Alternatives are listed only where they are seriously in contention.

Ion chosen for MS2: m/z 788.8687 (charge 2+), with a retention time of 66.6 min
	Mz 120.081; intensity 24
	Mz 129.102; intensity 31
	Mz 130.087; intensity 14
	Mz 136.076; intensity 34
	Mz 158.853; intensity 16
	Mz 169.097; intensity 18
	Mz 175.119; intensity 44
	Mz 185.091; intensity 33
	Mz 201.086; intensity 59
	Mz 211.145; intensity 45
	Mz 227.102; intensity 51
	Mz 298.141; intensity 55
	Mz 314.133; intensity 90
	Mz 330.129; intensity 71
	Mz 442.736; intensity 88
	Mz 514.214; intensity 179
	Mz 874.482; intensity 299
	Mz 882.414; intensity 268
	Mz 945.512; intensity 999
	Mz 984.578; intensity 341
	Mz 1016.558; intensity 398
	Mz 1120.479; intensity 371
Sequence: GC(+57.02)DPMAAALLIEC(+57.02)R
Confidence in the match: 90%
Mass error: +1.3 ppm
Matched intensity: 49%
Backbone bonds with an ion: 4 of 13
Neutral mass: 1575.723 Da
Order not fixed by the main ion series: G1-M5, A8-C13
Assigned peaks: y1 (175.119), y7 (874.482), y8 (945.512), y9 (1016.558)

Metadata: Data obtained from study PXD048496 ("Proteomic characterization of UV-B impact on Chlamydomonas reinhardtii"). The origin of the sample is Chlamydomonas reinhardtii. Recorded for this sample: material: cells, membrane-enriched pellet; treatment: UV-B; time: 16 h; medium: High Salt Medium. Protein digestion was performed with trypsin. The instrument was Q Exactive HF.